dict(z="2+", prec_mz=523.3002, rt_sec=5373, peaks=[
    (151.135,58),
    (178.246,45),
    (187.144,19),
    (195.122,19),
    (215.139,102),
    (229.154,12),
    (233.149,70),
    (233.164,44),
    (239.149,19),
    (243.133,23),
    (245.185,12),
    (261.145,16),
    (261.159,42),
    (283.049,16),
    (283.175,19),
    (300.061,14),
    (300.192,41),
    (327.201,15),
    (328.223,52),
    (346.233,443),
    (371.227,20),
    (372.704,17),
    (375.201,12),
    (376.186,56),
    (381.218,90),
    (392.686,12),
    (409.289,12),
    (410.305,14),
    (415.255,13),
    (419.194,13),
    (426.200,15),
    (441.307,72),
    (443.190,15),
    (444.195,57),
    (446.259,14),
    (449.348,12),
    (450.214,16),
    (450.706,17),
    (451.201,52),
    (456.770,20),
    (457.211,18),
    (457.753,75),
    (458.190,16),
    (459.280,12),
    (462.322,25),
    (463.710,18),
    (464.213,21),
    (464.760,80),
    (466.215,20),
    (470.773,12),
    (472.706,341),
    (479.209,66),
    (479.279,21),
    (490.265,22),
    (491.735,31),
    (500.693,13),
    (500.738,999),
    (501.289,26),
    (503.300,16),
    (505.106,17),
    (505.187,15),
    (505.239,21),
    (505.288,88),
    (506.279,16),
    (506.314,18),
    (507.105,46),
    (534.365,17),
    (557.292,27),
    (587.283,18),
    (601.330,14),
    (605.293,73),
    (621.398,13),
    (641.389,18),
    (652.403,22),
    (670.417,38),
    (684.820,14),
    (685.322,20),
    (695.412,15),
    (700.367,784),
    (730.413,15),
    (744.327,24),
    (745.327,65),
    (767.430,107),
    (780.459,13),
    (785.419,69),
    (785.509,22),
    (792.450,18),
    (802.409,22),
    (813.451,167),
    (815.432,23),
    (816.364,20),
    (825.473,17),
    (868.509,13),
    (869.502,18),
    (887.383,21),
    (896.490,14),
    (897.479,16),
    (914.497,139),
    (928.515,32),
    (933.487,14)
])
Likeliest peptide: IFDPNILTI (prob. 99%)
Theoretical neutral mass: 1044.5855 Da
Intensity explained: 39%
From protein: Methionine synthase (MTR, Q99707)
Location: 535-543
Observed mass: 1044.586 Da
Residues the ladder does not order: I1-F2, P4-N5
Fragment assignments: 233.149 -> y2, 346.233 -> y3, 670.417 -> y6, 261.159 -> b2, 376.186 -> b3, 587.283 -> b5, 700.367 -> b6, 813.451 -> b7, 914.497 -> b8, 215.139 -> y2-H2O, 328.223 -> y3-H2O, 441.307 -> y4-H2O, 652.403 -> y6-H2O, 767.430 -> y7-H2O, 896.490 -> b8-H2O, 897.479 -> b8-NH3, 233.164 -> a2

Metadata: Source species: Homo sapiens. Recorded for this sample: material: CD34-enriched hematopoietic progenitor cells from mobilized blood; clinical group: benign (no hematological malignancy); extract: HLA class I peptides (W6/32 immunoaffinity); method: nano-LC-MS/MS, Orbitrap Fusion Lumos, CID, positive. The peptides were measured without protease digestion. Note that fragmentation was by CID.